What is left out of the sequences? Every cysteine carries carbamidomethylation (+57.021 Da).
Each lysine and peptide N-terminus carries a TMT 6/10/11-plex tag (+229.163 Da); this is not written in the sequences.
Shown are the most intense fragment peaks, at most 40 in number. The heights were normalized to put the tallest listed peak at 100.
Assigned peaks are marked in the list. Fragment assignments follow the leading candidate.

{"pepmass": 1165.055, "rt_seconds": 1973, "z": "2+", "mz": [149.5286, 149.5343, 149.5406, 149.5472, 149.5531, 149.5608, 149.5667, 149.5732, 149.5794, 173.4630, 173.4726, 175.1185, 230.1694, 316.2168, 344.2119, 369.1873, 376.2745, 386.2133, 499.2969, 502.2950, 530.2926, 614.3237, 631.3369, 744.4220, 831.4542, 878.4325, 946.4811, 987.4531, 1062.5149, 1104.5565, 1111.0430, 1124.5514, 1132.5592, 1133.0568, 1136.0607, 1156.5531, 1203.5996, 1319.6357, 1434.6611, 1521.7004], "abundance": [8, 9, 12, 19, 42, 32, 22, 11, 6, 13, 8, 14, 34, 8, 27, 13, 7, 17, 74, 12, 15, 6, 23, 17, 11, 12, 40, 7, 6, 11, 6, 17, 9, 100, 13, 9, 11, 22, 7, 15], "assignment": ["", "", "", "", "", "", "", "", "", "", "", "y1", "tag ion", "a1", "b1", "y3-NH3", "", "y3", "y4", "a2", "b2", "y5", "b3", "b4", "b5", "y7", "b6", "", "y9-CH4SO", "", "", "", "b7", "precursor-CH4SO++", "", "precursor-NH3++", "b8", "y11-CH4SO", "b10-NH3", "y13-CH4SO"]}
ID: NWTLSDWAM(+15.99)TYTDLPNR
Confidence: secure, 99%
Chemical formula: C101[13C]4H154N25[15N]O32S | Share of listed intensity explained: 67% | Backbone bonds with an ion: 13 of 16 | Protein's organism: Chaetomium thermophilum

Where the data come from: Organism of origin: Thermochaetoides thermophila. Sample conditions: strain: CGMCC 3.17990; material: mycelium; medium: CCM medium; time: 3 days growth; temperature: 30, 50 and 55 °C mixed in one TMT set; fraction: 11. Protease: trypsin. Measured on Q Exactive Plus (HCD).